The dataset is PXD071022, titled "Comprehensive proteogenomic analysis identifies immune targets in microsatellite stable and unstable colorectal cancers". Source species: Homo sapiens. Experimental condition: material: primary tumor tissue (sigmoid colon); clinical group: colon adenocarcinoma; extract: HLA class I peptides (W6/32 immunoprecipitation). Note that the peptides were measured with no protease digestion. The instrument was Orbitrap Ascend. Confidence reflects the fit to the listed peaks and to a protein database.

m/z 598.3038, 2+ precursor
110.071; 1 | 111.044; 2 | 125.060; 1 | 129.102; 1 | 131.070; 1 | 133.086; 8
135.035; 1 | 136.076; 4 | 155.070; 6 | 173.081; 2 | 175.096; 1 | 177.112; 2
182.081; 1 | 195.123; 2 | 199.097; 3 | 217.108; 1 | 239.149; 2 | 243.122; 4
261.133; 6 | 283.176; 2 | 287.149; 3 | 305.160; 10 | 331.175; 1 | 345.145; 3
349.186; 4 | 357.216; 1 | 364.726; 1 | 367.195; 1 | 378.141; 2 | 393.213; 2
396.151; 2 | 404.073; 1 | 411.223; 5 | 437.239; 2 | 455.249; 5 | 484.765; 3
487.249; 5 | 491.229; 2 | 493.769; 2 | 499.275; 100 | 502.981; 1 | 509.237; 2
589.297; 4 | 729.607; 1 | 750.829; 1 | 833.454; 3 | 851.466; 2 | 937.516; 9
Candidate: EEHITKIYY
Match probability: 0.90
Mods: none
Molecular formula: C56H82N12O17
Mass error: +0.8 ppm
Intensity explained: 15%
Source protein: ATP-dependent DNA helicase DDX11 (DDX11, Q96FC9)
Residues: 223-231
Precursor neutral mass: 1194.593 Da
Residues whose order the peaks leave open: T5-I7
Matched peaks: 110.071 is imm(H) | 136.076 is imm(Y) | 182.081 is y1 | 345.145 is y2 | 378.141 is b3-H2O | 396.151 is b3 | 491.229 is b4-H2O | 509.237 is b4 | 589.297 is precursor-H2O^2 | 833.454 is b7-H2O | 851.466 is b7 | 937.516 is y7